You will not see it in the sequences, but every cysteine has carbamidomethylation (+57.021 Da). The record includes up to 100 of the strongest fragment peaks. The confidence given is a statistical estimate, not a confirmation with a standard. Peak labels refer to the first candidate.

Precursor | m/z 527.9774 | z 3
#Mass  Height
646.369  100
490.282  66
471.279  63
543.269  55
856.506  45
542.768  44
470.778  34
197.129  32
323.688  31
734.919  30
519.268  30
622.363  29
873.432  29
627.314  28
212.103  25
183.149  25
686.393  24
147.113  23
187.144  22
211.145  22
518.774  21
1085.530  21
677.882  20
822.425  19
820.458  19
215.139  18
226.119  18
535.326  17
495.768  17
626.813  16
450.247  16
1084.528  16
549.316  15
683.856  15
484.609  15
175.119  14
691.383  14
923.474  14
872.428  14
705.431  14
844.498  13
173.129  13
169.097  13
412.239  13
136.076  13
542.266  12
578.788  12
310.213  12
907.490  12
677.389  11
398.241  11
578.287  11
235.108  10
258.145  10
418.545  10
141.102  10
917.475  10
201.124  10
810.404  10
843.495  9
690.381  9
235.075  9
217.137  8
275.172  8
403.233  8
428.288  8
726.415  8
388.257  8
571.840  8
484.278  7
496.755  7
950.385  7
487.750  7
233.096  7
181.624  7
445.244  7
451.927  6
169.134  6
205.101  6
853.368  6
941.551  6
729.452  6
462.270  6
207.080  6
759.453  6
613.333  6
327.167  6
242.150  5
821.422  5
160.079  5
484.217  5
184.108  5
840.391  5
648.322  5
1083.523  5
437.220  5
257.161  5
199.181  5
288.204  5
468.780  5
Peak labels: y1+ (175.119) | a2+ (183.149) | b2+ (211.145) | int LPV (310.213) | y5++ (323.688) | int PQT (327.167) | b8-H2O++ (403.233) | b8++ (412.239) | y3+ (450.247) | b9++ (468.780) | y13+++ (490.282) | y4+ (549.316) | y10++ (571.840) | int PQTGTK (613.333) | y11++ (622.363) | y5+ (646.369) | y12-H2O++ (677.389) | y12-NH3++ (677.882) | y12++ (686.393) | b7+ (726.415) | y13++ (734.919) | y6+ (759.453) | y7+ (856.506)
First choice: LPQTGTKPLPVFQR
Chance of being right: 99%
Also possible: none
Modifications: none; Formula: C73H120N20O19; Calculated monoisotopic mass: 1580.9039 Da; Error: +4.1 ppm; Bonds covered: 10 of 13; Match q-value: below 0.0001; Precursor neutral mass: 1580.910 Da; Order not fixed by the main ion series: G5-K7, F12-Q13

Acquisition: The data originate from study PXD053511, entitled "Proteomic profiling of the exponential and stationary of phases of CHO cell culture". The origin of the sample is Cricetulus griseus. Sample details: strain: CHO-K1GS (non-antibody producing); material: cell pellet; medium: CD FortiCHO with 4 mM L-glutamine; treatment: cycloheximide before harvest; dose: 100 µg/ml for 5 min; time: 96 h (exponential phase). Digestion enzyme: trypsin. Measured on Orbitrap Eclipse (HCD).